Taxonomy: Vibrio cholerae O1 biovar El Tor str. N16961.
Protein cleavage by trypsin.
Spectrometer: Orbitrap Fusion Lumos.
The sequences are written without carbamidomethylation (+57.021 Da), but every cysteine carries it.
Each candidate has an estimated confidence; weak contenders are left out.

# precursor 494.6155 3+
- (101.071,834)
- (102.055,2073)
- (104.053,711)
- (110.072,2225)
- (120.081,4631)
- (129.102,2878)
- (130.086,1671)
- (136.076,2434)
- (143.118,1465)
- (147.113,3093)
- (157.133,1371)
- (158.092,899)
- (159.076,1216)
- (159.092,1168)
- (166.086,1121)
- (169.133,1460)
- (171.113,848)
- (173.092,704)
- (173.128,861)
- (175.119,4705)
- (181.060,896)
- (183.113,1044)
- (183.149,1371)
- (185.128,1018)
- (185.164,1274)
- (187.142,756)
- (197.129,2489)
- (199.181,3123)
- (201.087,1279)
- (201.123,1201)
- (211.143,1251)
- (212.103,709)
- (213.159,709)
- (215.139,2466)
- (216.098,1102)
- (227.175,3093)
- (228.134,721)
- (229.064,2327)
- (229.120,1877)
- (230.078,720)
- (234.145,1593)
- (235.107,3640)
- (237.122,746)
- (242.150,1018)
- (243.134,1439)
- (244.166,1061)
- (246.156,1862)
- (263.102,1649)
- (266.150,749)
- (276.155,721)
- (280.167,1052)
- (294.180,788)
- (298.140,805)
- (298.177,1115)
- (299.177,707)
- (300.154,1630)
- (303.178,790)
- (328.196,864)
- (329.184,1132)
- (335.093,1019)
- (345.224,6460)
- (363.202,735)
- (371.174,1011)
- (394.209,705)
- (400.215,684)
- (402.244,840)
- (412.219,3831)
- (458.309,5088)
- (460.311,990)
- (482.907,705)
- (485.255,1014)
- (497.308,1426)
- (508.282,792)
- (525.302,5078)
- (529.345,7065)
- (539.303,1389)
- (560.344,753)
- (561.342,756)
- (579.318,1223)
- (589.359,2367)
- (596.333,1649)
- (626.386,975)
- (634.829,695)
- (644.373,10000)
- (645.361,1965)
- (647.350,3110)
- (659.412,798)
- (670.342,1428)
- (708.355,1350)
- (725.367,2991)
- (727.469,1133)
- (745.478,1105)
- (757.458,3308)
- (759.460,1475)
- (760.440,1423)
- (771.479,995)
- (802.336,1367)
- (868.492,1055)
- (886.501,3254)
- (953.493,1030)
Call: PVTNLAELDALVAR (99%)
Modifications: none
Formula: C65H112N18O21
Monoisotopic mass: 1480.8249 Da
Precursor mass error: -0.2 ppm
Stretches of unproven order: P1-V2
Peak labels: 175.119 (y1 +R), 246.156 (y2 +A), 345.224 (y3 +V), 458.309 (y4 +L), 529.345 (y5 +A), 644.373 (y6 +D), 757.458 (y7 +L), 886.501 (y8 +E), 197.129 (b2 +PV), 298.177 (b3 +T), 412.219 (b4 +N), 525.302 (b5 +L), 953.493 (b9), 158.092 (y1-17), 328.196 (y3-17), 868.492 (y8-18), 280.167 (b3-18), 394.209 (b4-18), 508.282 (b5-17), 579.318 (b6-17), 708.355 (b7-17), 169.133 (a2), 497.308 (a5), 300.154 (internal-LDA), 329.184 (internal-TNL), 102.055 (imm(E))